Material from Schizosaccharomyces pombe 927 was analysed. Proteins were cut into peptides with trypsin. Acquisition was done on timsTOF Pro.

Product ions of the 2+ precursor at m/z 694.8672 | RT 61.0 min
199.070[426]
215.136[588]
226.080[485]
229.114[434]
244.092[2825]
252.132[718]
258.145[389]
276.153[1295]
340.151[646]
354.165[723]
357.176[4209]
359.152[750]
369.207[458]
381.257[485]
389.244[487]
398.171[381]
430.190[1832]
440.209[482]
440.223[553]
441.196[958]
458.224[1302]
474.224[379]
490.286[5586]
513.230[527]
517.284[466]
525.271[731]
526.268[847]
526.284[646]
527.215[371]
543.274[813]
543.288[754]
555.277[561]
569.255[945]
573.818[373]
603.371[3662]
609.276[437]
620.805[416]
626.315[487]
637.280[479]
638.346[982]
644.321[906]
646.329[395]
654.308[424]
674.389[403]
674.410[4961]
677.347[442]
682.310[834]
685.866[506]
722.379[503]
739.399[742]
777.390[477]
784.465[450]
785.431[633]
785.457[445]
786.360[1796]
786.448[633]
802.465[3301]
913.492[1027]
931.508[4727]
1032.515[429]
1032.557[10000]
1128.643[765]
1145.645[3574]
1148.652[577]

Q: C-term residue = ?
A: Lysine [K].

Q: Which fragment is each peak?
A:
226.08: b2-H2O
244.09: b2
258.15: y2-H2O
276.15: y2
340.15: b3-NH3
357.18: b3
430.19: internal TEQA
440.21: b4-H2O
441.20: b4-NH3
458.22: b4
490.29: y4
569.26: b5-H2O
603.37: y5
674.41: y6
685.87: precursor-H2O++
785.43: y7-NH3
786.36: b7
802.47: y7
913.49: y8-H2O
931.51: y8
1032.56: y9
1145.65: y10

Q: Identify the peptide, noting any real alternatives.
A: NELTEQAITLEK, 99%

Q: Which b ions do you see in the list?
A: b2, b3, b4 and b7.

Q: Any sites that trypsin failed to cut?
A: No, none.

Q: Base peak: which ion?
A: You are looking at y9 at m/z 1032.557, which corresponds to the last 9 residues (TEQAITLEK), charge 1+.